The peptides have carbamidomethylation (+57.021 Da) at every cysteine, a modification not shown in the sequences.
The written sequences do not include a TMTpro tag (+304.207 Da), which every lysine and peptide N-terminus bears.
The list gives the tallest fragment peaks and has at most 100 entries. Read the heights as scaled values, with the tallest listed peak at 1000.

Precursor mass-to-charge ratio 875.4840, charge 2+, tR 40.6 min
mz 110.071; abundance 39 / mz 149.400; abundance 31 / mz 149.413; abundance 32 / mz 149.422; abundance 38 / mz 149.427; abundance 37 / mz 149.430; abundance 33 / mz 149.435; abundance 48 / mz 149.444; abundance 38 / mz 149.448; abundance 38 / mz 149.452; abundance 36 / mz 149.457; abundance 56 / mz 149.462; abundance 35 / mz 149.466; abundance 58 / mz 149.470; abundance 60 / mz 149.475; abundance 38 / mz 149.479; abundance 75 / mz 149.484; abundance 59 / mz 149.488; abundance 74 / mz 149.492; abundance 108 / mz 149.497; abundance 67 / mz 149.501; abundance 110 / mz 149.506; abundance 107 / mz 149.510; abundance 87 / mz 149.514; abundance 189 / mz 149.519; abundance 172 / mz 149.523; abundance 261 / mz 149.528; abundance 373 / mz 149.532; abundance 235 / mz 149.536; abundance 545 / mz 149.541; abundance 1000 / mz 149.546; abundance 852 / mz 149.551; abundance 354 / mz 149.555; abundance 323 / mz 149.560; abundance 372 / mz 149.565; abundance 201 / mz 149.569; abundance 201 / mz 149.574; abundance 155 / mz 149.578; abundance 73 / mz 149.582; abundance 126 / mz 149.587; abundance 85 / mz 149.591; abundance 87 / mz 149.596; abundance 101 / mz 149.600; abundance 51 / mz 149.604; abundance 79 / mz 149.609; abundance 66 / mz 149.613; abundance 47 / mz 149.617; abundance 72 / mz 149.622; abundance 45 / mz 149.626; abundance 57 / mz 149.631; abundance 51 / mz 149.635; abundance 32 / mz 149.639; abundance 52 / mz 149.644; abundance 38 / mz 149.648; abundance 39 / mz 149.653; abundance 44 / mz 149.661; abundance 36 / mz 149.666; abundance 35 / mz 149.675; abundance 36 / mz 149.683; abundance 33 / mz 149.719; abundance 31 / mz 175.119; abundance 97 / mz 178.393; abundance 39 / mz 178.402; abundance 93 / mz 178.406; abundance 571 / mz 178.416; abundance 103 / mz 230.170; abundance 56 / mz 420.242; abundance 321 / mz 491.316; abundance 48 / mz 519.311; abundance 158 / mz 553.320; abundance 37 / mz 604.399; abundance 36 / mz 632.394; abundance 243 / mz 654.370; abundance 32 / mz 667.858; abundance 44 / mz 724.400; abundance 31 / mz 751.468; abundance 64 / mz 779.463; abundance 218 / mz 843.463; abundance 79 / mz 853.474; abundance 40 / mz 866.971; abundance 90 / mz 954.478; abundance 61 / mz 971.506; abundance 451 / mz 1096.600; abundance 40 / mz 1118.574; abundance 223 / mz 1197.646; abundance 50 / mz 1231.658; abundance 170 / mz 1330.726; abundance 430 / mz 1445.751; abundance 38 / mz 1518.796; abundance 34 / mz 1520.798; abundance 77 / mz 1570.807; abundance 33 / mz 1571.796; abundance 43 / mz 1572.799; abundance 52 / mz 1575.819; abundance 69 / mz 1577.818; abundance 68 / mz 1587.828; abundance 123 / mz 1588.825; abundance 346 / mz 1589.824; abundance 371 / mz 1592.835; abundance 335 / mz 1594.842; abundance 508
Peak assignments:
imm H 110.071
y1 175.119
b1 420.242
a2 491.316
b2 519.311
y4 553.320
a3 604.399
b3 632.394
y5 654.370
b9^2+ 667.858
b10^2+ 724.400
a4 751.468
b4 779.463
precursor-NH3^2+ 866.971
y8-NH3 954.478
y8 971.506
b7 1096.600
y9 1118.574
b8 1197.646
y10 1231.658
y11 1330.726
Matches:
1) DVLFPGYTHLQR (high, 99%)
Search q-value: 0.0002 | Organism: Homo sapiens

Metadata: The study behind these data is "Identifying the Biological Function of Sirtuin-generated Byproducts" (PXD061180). Species: Homo sapiens. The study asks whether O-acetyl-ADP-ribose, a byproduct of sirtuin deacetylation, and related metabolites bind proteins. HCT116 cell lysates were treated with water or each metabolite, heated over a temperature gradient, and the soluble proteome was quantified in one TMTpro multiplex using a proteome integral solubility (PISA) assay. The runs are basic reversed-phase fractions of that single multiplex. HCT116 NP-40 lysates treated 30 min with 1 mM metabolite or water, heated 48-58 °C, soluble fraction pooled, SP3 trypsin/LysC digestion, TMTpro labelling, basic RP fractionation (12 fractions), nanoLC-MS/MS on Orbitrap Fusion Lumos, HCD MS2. Conditions of this sample: strain: HCT116; material: cell lysate; extract: soluble fraction after 48-58 °C heat gradient; multiplexed treatments: water control, O-acetyl-ADP-ribose, ADP-ribose, nicotinamide, NAD, AMP (1 mM each). Protease used: trypsin. The peptide ions were fragmented by HCD; the mass spectrometer was Orbitrap Fusion Lumos.